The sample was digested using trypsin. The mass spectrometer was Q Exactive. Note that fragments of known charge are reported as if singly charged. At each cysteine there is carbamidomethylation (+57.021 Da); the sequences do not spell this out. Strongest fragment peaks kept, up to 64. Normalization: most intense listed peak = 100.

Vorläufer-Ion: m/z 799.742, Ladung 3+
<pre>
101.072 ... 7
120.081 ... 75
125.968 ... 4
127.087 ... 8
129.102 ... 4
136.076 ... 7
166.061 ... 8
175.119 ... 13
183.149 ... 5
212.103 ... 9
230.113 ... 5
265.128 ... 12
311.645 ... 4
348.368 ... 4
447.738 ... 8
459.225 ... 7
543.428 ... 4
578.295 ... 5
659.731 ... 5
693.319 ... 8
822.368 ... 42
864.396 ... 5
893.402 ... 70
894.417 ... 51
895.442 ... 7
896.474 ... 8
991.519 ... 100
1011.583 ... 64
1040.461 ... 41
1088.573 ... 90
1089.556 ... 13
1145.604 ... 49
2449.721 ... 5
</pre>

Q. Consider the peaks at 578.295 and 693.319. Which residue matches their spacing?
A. Between the peaks lies a gap of 115.024, matching aspartate (D), for which the residue mass is 115.027.

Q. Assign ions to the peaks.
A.
175.12	y1 +R
447.74	y8^2
991.52	y9 +P
1088.57	y10 +P
1145.60	y11 +G
166.06	b1 +[+27.9949]-H
265.13	b2 +V
578.30	b5 +LEA
693.32	b6 +D
822.37	b7 +E
893.40	b8 +A
1040.46	b9 +F
120.08	immonium F
136.08	immonium Y

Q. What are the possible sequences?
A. [+27.9949]-HVLEADEAFVLGPPPASTSYLR
Assignment confidence: 85%
Competing matches: none